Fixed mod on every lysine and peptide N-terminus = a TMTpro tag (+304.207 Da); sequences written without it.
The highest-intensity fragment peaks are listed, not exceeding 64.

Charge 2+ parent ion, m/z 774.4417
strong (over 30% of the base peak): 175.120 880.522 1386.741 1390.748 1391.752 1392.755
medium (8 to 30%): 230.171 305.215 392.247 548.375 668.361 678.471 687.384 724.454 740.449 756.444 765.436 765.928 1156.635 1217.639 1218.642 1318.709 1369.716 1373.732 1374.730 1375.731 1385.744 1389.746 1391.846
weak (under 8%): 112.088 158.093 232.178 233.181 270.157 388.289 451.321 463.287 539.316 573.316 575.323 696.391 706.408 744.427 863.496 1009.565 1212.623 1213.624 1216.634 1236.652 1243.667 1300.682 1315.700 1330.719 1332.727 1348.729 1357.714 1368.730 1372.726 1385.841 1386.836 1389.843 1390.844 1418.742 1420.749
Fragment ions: {"y1 +R": 175.120, "y5": 880.522, "y6 +E": 1009.565, "y7 +F": 1156.635, "b1 +S": 392.247, "b2 +F": 539.316, "b3 +E": 668.361, "b7(2+)": 687.384, "y1-17": 158.093, "y5-17": 863.496, "parent-18(2+)": 765.436, "parent-17(2+)": 765.928, "internal GKTD": 706.408, "immonium R-17": 112.088, "cleaved tag": 305.215}
Ranked matches:
1. SFEGKTDR (confidence 0.95)
Formula: C55[13C]14H112N14[15N]4O21 | Calculated mass: 1546.8601 Da | Matched intensity: 23% | Cleavages seen: 4 of 7 | Source protein: Insulin-degrading enzyme (Ide, Q9JHR7) | Protein's organism: Mus musculus | Observed mass: 1546.869 Da

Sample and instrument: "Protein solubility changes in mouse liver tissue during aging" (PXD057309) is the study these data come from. The biological material was derived from Mus musculus. Recorded for this sample: run type: fraction series; material: liver; fraction: 40. Digestion of the proteins employed trypsin. Spectra from Orbitrap Exploris 480, fragmentation method HCD.